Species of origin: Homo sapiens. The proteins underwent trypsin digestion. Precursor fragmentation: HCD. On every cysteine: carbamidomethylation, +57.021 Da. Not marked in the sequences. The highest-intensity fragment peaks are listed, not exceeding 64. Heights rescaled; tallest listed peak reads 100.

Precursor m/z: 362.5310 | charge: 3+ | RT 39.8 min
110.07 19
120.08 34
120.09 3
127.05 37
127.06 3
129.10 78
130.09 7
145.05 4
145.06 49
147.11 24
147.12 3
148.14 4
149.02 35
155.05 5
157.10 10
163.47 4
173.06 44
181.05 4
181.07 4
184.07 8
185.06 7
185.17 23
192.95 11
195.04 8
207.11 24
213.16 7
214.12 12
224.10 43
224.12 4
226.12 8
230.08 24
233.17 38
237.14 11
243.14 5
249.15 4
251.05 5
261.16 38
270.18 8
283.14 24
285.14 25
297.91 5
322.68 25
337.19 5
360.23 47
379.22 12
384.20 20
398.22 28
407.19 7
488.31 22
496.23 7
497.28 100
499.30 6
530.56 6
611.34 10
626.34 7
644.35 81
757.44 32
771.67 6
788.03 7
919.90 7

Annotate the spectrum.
{"147.11": "y1 +K", "261.16": "y2 +N", "360.23": "y3 +V", "497.28": "y4 +H", "249.15": "y4^2", "644.35": "y5 +F", "322.68": "y5^2", "757.44": "y6 +L", "379.22": "y6^2", "173.06": "b2 +DG", "230.08": "b3 +G", "129.10": "y1-H2O", "130.09": "y1-NH3", "155.05": "b2-H2O", "145.06": "a2", "157.10": "internal-GV", "185.17": "internal-VL-CO", "213.16": "internal-VL", "214.12": "internal-VN", "237.14": "internal-HV", "270.18": "internal-GVL", "285.14": "internal-FH", "384.20": "internal-FHV", "398.22": "internal-LFH", "110.07": "immonium H", "120.08": "immonium F"}

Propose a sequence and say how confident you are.
1. DGGVLFHVNK	secure, 99%

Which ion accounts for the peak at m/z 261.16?
The signal at m/z 261.16 is annotated y2: the last 2 residues (NK), charge 1+.